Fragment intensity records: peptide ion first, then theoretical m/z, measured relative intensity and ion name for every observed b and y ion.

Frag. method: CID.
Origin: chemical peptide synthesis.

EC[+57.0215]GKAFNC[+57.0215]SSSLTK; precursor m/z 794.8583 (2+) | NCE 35
{248.160, 59} y2
{290.081, 41} b2
{347.102, 23} b3
{361.245, 46} y3
{404.176, 30} b7++
{448.277, 88} y4
{475.197, 52} b4
{484.192, 5} b8++
{535.309, 92} y5
{546.234, 115} b5
{571.224, 1} b10++
{614.740, 18} b11++
{621.811, 62} y11++
{622.341, 205} y6
{650.322, 244} y12++
{671.282, 5} b12++
{693.302, 121} b6
{721.806, 85} b13++
{730.337, 600} y13++
{782.371, 230} y7
{807.345, 25} b7
{896.414, 499} y8
{967.376, 23} b8
{1043.483, 744} y9
{1054.408, 29} b9
{1114.520, 1000} y10
{1141.440, 29} b10
{1228.472, 44} b11
{1242.615, 45} y11
{1299.636, 116} y12
{1341.556, 58} b12
{1442.604, 72} b13
{1459.667, 2} y13

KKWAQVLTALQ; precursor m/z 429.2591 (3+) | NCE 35
{129.102, 33} b2++
{147.076, 795} y1
{222.142, 3} b3++
{257.197, 6} b2
{260.160, 155} y2
{321.690, 8} b5++
{331.198, 14} y3
{371.224, 41} b6++
{427.766, 1} b7++
{432.245, 1} y4
{443.277, 14} b3
{478.290, 47} b8++
{513.808, 1000} b9++
{514.314, 850} b4
{545.329, 20} y5
{579.338, 161} y10++
{642.372, 32} b5
{644.398, 14} y6
{741.441, 21} b6
{843.493, 1} y8
{854.525, 20} b7
{955.572, 3} b8
{1026.609, 12} b9
{1139.693, 1} b10

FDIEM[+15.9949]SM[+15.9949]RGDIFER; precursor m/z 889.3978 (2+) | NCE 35
{263.103, 2} b2
{304.162, 11} y2
{376.187, 12} b3
{446.735, 9} y7++
{451.230, 26} y3
{505.229, 13} b4
{520.253, 89} y8++
{550.231, 7} b9++
{563.769, 10} y9++
{564.314, 550} y4
{607.744, 7} b10++
{637.287, 95} y10++
{652.265, 11} b5
{664.286, 15} b11++
{679.341, 24} y5
{701.808, 24} y11++
{736.362, 62} y6
{739.297, 25} b6
{758.350, 1000} y12++
{802.342, 22} b13++
{892.464, 1} y7
{1039.499, 6} y8
{1042.433, 11} b8
{1099.455, 16} b9
{1126.531, 5} y9
{1214.482, 252} b10
{1273.566, 5} y10
{1327.566, 24} b11
{1402.609, 14} y11
{1474.634, 13} b12
{1515.693, 2} y12
{1603.677, 59} b13

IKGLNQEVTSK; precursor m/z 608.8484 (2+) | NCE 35
{234.145, 36} y2
{242.186, 96} b2
{263.671, 1} b5++
{282.155, 5} y5++
{299.208, 24} b3
{335.193, 89} y3
{346.185, 1} y6++
{403.206, 1} y7++
{412.292, 17} b4
{434.261, 73} y4
{488.259, 2} y9++
{492.280, 4} b9++
{526.335, 23} b5
{535.796, 7} b10++
{552.306, 567} y10++
{563.304, 45} y5
{654.393, 17} b6
{691.362, 49} y6
{783.436, 51} b7
{805.405, 198} y7
{882.504, 89} b8
{918.489, 59} y8
{975.511, 1000} y9
{983.552, 60} b9
{1070.584, 44} b10
{1103.605, 10} y10

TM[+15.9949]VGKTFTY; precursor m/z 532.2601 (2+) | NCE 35
{182.081, 152} y1
{249.090, 471} b2
{267.141, 2} b5++
{283.129, 179} y2
{317.665, 1} b6++
{330.174, 25} y5++
{348.159, 215} b3
{391.199, 12} b7++
{405.180, 45} b4
{408.219, 6} y7++
{430.197, 19} y3
{441.723, 237} b8++
{481.736, 116} y8++
{531.245, 1} y4
{533.275, 1} b5
{634.323, 79} b6
{659.340, 37} y5
{716.361, 587} y6
{781.391, 204} b7
{815.430, 1000} y7
{882.439, 282} b8
{962.465, 13} y8

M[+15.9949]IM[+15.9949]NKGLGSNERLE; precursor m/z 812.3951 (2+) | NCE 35
{261.127, 28} b2
{261.145, 28} y2
{408.162, 52} b3
{417.246, 104} y3
{439.217, 2} b8++
{459.238, 7} y8++
{482.733, 1} b9++
{487.749, 8} y9++
{522.205, 48} b4
{546.288, 46} y4
{551.796, 16} y10++
{604.276, 6} b11++
{608.818, 15} y11++
{650.300, 317} b5
{660.331, 86} y5
{682.326, 218} b12++
{682.335, 218} y12++
{707.321, 209} b6
{738.869, 274} b13++
{738.877, 274} y13++
{747.363, 123} y6
{804.385, 270} y7
{820.406, 26} b7
{877.427, 14} b8
{917.469, 163} y8
{964.459, 9} b9
{974.490, 1000} y9
{1078.502, 13} b10
{1102.585, 134} y10
{1207.545, 34} b11
{1216.628, 158} y11
{1363.646, 43} b12
{1363.663, 43} y12
{1476.730, 2} b13
{1476.748, 2} y13

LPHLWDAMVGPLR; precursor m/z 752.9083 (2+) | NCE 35
{288.203, 3} y2
{348.203, 14} b3
{372.215, 1} y7++
{385.256, 14} y3
{417.219, 1} b7++
{442.277, 56} y4
{461.287, 26} b4
{482.739, 1} b8++
{532.273, 1} b9++
{541.346, 26} y5
{560.784, 1} b10++
{579.310, 4} y10++
{609.310, 1} b11++
{647.840, 1000} y11++
{672.386, 20} y6
{696.366, 72} y12++
{743.423, 133} y7
{762.393, 11} b6
{833.430, 9} b7
{858.450, 62} y8
{964.471, 15} b8
{1044.530, 226} y9
{1063.539, 35} b9
{1120.561, 15} b10
{1157.614, 58} y10
{1217.614, 2} b11
{1294.672, 20} y11
{1330.698, 7} b12
{1391.725, 1} y12

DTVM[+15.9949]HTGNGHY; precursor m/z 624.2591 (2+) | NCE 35
{182.081, 4} y1
{217.082, 15} b2
{274.117, 1} y5++
{316.150, 33} b3
{319.140, 49} y2
{376.162, 54} y3
{379.661, 2} b7++
{393.170, 21} y7++
{463.186, 67} b4
{465.193, 7} b9++
{466.688, 164} y8++
{490.204, 43} y4
{516.222, 212} y9++
{533.722, 1000} b10++
{547.226, 119} y5
{566.746, 292} y10++
{600.245, 82} b5
{648.274, 156} y6
{701.292, 74} b6
{758.314, 33} b7
{785.333, 247} y7
{872.357, 57} b8
{929.378, 78} b9
{932.368, 124} y8
{1031.436, 14} y9
{1066.437, 4} b10

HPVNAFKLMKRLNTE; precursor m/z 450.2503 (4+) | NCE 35
{148.060, 189} y1
{224.619, 8} b4++
{235.119, 102} b2
{249.108, 71} y2
{254.149, 9} y6+++
{260.137, 15} b5++
{303.176, 20} b8+++
{334.187, 53} b3
{335.523, 23} y8+++
{363.151, 42} y3
{378.222, 34} y9+++
{380.719, 22} y6++
{397.719, 55} b7++
{427.245, 161} y10+++
{441.589, 551} b11+++
{454.261, 20} b8++
{476.235, 27} y4
{479.283, 41} b12+++
{488.938, 39} y12+++
{502.781, 192} y8++
{517.298, 367} b13+++
{519.267, 196} b5
{521.961, 65} y13+++
{554.312, 1000} y14+++
{566.829, 225} y9++
{632.336, 41} y5
{640.363, 145} y10++
{661.879, 9} b11++
{666.336, 93} b6
{675.882, 60} y11++
{718.421, 12} b12++
{732.903, 471} y12++
{760.431, 14} y6
{775.443, 6} b13++
{782.437, 53} y13++
{794.431, 13} b7
{891.472, 11} y7
{1004.556, 5} y8
{1038.555, 2} b9
{1132.651, 3} y9